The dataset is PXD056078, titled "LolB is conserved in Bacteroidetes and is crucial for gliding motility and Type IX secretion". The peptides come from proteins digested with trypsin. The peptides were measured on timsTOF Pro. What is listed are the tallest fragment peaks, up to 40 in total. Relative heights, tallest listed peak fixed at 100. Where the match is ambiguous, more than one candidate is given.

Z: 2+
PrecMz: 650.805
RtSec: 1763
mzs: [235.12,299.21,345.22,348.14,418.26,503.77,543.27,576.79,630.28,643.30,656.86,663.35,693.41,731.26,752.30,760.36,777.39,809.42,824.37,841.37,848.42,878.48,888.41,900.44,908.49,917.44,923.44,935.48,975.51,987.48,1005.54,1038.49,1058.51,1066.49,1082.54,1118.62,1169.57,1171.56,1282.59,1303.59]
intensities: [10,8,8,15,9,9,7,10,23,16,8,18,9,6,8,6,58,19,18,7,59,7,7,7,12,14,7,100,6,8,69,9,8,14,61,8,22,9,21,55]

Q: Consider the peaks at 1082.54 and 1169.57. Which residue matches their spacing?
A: The step is 87.03; serine (S) has residue mass 87.03 and matches it.

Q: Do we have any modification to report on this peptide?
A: No, none.

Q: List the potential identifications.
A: MSFSANNMTVAK - very strong, 99%

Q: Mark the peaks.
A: 348.14 (b3-H2O), 418.26 (y4), 663.35 (y6), 752.30 (b7), 760.36 (y7-NH3), 777.39 (y7), 848.42 (y8), 917.44 (y9-H2O), 1082.54 (y10), 1169.57 (y11)

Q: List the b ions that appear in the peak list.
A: b7.

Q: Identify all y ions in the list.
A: y4, y6, y7, y8, y10 and y11.

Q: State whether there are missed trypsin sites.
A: Missed sites: 0.